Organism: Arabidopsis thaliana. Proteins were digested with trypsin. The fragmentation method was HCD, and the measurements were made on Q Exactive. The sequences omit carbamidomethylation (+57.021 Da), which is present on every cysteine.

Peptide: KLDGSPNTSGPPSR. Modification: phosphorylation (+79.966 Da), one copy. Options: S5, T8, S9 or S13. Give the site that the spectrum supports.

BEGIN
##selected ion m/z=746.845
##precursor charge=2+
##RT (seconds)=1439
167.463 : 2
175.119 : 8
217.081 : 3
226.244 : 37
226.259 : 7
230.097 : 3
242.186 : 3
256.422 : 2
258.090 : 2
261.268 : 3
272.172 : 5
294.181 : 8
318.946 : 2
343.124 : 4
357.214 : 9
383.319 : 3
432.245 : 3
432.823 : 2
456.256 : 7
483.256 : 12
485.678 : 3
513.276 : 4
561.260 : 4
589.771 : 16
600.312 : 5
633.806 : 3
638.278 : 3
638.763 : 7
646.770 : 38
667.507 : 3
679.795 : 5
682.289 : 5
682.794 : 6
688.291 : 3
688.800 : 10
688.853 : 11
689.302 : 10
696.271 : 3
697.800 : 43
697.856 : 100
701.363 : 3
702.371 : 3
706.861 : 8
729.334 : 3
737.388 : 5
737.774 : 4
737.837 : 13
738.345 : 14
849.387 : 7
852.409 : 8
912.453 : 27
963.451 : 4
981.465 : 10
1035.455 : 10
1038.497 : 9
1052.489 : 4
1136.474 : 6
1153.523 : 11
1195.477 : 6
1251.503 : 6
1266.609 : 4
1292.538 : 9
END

Take y7 at 701.363 and y9 at 912.453: this evidence fits S5 and not T8. Fits S5, not S9: y6 at 600.312, y7 at 701.363 and y9 at 912.453. Judged by y4 at 456.256, y6 at 600.312 and y9 at 912.453, the fit is to S5 and not to S13. The site is S5: KLDGS(+79.97)PNTSGPPSR.

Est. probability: 0.99
Annotation:
| m/z | ion |
|---|---|
| 175.12 | y1 |
| 456.26 | y4 |
| 513.28 | y5 |
| 600.31 | y6 |
| 701.36 | y7 |
| 912.45 | y9 |
| 1136.47 | y11 |
| 1251.50 | y12 |
| 682.79 | y13(2+) |
| 242.19 | b2 |
| 357.21 | b3 |
| 1038.50 | y11-H3PO4 |
| 1153.52 | y12-H3PO4 |
| 1266.61 | y13-H3PO4 |
| 633.81 | y13-H3PO4(2+) |
| 483.26 | b5-H3PO4 |
| 697.86 | precursor-H3PO4(2+) |
| 737.84 | precursor-H2O(2+) |
| 738.35 | precursor-H2O(2+) isotope |
Further peaks fit a co-eluting peptide: KAPCGEGTNTWDR, 2+, precursor 746.34. Ions: y7 849.39, y9 1035.46, y10 1195.48, y11 1292.54